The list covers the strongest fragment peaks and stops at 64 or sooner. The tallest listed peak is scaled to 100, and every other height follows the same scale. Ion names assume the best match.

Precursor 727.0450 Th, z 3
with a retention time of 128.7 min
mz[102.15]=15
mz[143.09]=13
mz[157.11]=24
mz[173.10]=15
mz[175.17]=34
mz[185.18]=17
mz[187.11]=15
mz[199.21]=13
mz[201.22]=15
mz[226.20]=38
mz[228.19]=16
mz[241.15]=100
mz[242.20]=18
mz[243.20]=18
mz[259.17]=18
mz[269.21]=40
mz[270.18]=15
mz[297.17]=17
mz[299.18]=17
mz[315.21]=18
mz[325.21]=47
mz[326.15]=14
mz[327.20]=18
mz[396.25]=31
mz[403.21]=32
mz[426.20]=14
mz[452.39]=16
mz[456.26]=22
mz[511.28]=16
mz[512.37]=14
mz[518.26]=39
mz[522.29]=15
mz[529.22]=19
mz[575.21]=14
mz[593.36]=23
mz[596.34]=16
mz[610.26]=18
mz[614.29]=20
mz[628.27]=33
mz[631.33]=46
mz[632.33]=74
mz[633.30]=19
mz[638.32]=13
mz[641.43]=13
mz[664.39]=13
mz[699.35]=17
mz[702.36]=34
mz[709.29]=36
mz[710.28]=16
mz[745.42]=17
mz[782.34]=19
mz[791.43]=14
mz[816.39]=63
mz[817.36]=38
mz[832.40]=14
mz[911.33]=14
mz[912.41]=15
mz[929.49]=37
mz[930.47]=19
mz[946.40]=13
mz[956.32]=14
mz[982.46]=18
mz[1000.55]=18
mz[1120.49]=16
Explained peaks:
ion	m/z
y1	175.17
y3	403.21
y4	518.26
y5	631.33
y6	702.36
y7	816.39
y8	929.49
y9	1000.55
y18++	956.32
b2	269.21
b5	593.36
b6	664.39
y1-H2O	157.11
y5-NH3	614.29
b5-H2O	575.21
b8-NH3	791.43
a2	241.15
y7 M+1	817.36
y8 M+1	930.47
Match: [+26.0157]-EIPQVAGSLEEALNALDLDR
Match probability: 0.70
Not ruled out: none of these [0.30]
Observed mass: 2178.113 Da

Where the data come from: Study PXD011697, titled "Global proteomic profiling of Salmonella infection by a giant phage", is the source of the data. Sample details: organism: Salmonella enterica serovar Typhimurium; material: cells; medium: M9CA medium with glucose. Protease for the digest: trypsin. Data acquired on Orbitrap Fusion Lumos. Fragment masses are of low resolution, good to about 0.5 m/z.